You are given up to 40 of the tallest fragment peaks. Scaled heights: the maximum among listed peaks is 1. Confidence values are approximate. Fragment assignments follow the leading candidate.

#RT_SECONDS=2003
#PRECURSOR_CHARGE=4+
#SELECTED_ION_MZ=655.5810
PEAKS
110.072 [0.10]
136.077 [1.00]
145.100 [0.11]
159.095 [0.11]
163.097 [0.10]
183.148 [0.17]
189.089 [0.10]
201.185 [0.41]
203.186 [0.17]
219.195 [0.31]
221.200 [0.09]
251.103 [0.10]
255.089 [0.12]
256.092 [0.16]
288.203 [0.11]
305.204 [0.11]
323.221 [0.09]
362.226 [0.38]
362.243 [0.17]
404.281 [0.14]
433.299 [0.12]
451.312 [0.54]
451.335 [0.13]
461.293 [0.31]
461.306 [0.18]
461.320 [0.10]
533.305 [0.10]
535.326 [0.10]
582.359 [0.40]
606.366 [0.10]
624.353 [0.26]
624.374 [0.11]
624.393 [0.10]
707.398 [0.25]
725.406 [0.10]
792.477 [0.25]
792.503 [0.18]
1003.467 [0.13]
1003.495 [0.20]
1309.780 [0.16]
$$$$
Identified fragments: 136.077 imm. Y; 433.299 a2; 451.312 y1; 461.306 b2; 582.359 y2; 606.366 b3-H2O; 624.374 b3; 707.398 b4-H2O; 725.406 b4; 792.503 y4; 1003.495 b6
Peptide call: (itraq8)-GVYTYDYGDTVGMTPLMK(itraq8) (prob. 90%)
Formula: C104[13C]14H183N25[15N]2O35S2
Error: -10.4 ppm
Explained intensity: 40%
Bond coverage: 7 of 17
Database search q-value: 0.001
Taxon: Arachis hypogaea
Observed mass: 2618.295 Da

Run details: The analysed material came from Arachis hypogaea. Conditions of this sample: run type: fraction series; material: shell; extract: high-pH reversed-phase peptide fraction; itraq channels: mixed treatment conditions. Proteolysis: trypsin. Measurements were performed with TripleTOF 5600 as the instrument.